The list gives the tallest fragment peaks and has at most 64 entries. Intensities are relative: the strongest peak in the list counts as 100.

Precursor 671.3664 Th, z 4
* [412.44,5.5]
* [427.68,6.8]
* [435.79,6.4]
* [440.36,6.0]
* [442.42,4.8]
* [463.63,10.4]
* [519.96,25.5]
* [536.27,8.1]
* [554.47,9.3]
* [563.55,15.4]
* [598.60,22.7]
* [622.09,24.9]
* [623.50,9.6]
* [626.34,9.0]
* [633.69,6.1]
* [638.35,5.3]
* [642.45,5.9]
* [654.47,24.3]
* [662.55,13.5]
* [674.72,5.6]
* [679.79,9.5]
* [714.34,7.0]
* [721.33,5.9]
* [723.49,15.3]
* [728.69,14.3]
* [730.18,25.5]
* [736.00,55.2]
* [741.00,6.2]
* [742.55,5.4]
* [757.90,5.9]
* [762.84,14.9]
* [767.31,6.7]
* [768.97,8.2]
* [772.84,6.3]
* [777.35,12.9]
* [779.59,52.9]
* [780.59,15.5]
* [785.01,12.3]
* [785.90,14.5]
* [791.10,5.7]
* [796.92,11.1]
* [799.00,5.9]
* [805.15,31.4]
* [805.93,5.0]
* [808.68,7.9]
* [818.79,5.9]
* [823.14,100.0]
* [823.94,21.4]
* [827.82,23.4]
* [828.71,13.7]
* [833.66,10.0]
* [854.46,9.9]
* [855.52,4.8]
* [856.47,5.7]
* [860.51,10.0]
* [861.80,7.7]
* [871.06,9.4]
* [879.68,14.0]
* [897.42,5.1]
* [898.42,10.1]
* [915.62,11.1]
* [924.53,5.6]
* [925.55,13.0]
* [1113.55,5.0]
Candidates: {"AIEKLAVEALSSLDGDLSGRYYALK": 0.99}
PTMs: none; Chemical formula: C120H196N30O39; Calculated monoisotopic mass: 2681.4276 Da; Mass error: +3.3 ppm; Explained intensity: 44%; Cleavages seen: 11 of 24; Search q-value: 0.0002; Protein: Creatine kinase B-type (Ckb, P07335); Protein positions: 153-177; Species: Rattus norvegicus; Neutral mass: 2681.436 Da; Order not shown by the fragments: A1-I2, E3-K4, L5-A6, V7-E8, G15-S18, G19-K25
What each peak is:
- y7(2+), 435.79
- b4, 442.42
- b10(2+) or y14(3+), 519.96
- b11(2+), 563.55
- y11(2+), 622.09
- b6, 626.34
- b13-H2O(2+), 654.47
- y12(2+), 679.79
- y13(2+), 736.00
- y14(2+), 779.59
- y15(2+), 823.14
- y23(3+), 833.66
- b8, 854.46
- b8 iso1, 855.52
- y16(2+), 879.68
- b9, 925.55

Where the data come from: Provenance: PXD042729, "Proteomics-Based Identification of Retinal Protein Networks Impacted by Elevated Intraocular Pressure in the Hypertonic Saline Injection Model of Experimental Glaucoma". Sample origin: Rattus norvegicus. The sample: strain: Brown Norway; material: retina; health: ocular hypertension; treatment: hypertonic saline episcleral vein injection; time: 3 weeks after ocular hypertension. Proteins were cut into peptides with trypsin. The experiment used LTQ Orbitrap Velos as its mass spectrometer. MS2 resolution: low (0.5 m/z tolerance).